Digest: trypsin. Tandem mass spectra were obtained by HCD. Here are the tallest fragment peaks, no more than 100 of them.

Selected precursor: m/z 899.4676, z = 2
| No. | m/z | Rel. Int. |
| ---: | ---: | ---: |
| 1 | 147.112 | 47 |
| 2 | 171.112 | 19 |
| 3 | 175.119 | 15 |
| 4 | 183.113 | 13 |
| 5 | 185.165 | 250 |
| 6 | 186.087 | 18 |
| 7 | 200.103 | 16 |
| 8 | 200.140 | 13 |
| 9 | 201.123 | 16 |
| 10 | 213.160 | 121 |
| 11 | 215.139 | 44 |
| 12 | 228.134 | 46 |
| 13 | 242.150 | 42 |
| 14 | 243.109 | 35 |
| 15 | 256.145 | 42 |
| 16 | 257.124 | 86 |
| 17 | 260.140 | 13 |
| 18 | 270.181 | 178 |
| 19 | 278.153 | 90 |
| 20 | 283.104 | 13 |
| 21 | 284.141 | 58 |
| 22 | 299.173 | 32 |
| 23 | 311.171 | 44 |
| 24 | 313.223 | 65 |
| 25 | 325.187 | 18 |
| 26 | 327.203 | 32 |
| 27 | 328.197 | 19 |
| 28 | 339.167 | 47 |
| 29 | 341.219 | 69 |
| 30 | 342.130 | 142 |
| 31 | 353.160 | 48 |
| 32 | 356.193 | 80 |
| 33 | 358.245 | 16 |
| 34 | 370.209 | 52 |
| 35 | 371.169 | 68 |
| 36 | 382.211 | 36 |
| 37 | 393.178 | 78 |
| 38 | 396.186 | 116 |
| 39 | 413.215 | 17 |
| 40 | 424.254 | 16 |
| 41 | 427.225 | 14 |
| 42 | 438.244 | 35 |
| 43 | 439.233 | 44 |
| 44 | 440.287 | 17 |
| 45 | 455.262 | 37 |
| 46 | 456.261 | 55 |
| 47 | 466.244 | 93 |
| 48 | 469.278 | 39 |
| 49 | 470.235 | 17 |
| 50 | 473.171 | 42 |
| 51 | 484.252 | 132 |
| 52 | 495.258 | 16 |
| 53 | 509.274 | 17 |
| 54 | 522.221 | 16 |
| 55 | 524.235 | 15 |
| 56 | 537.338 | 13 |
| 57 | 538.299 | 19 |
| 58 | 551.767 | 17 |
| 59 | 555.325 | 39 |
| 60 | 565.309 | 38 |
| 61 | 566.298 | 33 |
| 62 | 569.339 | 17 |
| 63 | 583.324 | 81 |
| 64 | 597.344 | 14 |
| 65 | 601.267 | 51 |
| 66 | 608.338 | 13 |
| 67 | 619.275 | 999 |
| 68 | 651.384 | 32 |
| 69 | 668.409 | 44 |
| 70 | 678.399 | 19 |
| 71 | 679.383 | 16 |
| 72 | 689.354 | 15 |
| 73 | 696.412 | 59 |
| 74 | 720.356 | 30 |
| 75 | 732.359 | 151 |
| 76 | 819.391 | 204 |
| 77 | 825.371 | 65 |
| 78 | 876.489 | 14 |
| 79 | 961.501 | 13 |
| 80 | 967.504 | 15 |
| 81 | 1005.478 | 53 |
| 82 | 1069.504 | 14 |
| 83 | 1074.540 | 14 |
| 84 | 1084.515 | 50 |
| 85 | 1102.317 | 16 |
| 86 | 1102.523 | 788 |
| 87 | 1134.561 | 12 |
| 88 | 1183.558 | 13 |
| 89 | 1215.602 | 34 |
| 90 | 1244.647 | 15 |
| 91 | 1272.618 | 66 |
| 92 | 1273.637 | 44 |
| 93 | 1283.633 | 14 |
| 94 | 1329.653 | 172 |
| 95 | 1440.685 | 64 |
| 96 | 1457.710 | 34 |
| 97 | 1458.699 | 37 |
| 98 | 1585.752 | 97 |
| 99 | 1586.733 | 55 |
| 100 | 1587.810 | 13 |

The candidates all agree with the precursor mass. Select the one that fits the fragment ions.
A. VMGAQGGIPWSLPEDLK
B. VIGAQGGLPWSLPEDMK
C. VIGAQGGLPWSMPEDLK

B - VIGAQGGLPWSLPEDMK.

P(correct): 99%
Assigned peaks:
ion	m/z
y1	147.112
y2	278.153
y3	393.178
y4	522.221
y5	619.275
y6	732.359
y7	819.391
y8	1005.478
y9	1102.523
y9^2	551.767
y10	1215.602
y11	1272.618
y12	1329.653
y13	1457.710
y15	1585.752
b2	213.160
b3	270.181
b4	341.219
b5	469.278
b7	583.324
b8	696.412
y2-H2O	260.140
y5-H2O	601.267
y9-H2O	1084.515
y13-NH3	1440.685
y13-H2O^2	720.356
b6-NH3	509.274
b7-H2O	565.309
b7-NH3	566.298
b8-H2O	678.399
b8-NH3	679.383
a2	185.165
a4	313.223
a7	555.325
a8	668.409
IG internal	171.112
SL-H2O internal	183.113
QG internal	186.087
AQ internal	200.103
SL internal	201.123
GGL internal	228.134
IGA internal	242.150
QGG internal	243.109
PW-CO internal	256.145
GAQ internal	257.124
PW internal	284.141
GGLP internal	325.187
PED internal	342.130
PWS-H2O internal	353.160
QGGL internal	356.193
IGAQ internal	370.209
PWS internal	371.169
PEDM internal	473.171
LPWS internal	484.252